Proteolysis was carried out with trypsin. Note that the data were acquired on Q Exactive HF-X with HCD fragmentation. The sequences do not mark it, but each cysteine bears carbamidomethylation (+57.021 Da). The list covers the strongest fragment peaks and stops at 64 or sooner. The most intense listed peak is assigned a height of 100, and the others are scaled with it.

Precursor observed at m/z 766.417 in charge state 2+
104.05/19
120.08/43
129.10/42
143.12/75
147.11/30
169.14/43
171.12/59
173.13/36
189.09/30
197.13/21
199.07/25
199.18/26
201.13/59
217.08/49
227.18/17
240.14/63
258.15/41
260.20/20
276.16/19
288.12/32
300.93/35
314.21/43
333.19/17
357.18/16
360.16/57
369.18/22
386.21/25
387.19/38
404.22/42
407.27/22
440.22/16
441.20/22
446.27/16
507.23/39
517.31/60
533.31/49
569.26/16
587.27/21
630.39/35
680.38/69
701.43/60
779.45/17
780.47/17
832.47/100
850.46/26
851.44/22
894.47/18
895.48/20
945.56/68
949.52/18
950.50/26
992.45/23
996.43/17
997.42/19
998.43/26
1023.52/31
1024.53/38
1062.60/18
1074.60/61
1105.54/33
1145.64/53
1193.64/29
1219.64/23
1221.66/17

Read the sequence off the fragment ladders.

The precursor, m/z 766.417 with charge state 2+, has neutral mass 1530.819 Da.

y ladder, read from the C-terminal end, beginning with water plus a proton (19.018):
y1 147.11: +128.09 = K
y2 276.16: +129.05 = E
y3 404.22: +128.06 = Q
y4 517.31: +113.09 = L/I
y5 630.39: +113.08 = L/I
y6 701.43: +71.04 = A
y7 832.47: +131.04 = M
y8 945.56: +113.09 = L/I
y9 1074.60: +129.04 = E
y10 1145.64: +71.04 = A
MH+ - last y ion: 386.19 = an unread stretch

b series, reading in from the N-terminus, initial value a proton (1.007):
b2 171.12: +170.11 = a gap that fits A + V, or G + L/I (order open)
b3 258.15: +87.03 = S
b4 387.19: +129.04 = E
b6 587.27: +200.08 = a gap that fits A + E (order open)

These singly charged ions give only part of the sequence: [170.11 Da]SEAELMALLQEK. Any L could be I.

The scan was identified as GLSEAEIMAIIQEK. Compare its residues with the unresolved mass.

The gap of 170.11 is GL, calculated 170.106.
Whole peptide: calculated 1530.796 Da, measured 1530.819.

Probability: 99%
Peak identities:
m/z 104.05: M immonium
m/z 129.10: y(1)-H2O
m/z 143.12: a(2)
m/z 147.11: y(1)
m/z 171.12: b(2)
m/z 173.13: internal LS-CO
m/z 189.09: internal SE-CO
m/z 199.07: internal SE-H2O
m/z 199.18: internal II-CO
m/z 201.13: internal LS
m/z 217.08: internal SE
m/z 227.18: internal II
m/z 240.14: b(3)-H2O
m/z 258.15: b(3)
m/z 276.16: y(2)
m/z 288.12: internal SEA
m/z 369.18: b(4)-H2O
m/z 386.21: y(3)-H2O
m/z 387.19: b(4)
m/z 404.22: y(3)
m/z 440.22: b(5)-H2O
m/z 517.31: y(4)
m/z 587.27: b(6)
m/z 630.39: y(5)
m/z 701.43: y(6)
m/z 832.47: y(7)
m/z 945.56: y(8)
m/z 1074.60: y(9)
m/z 1145.64: y(10)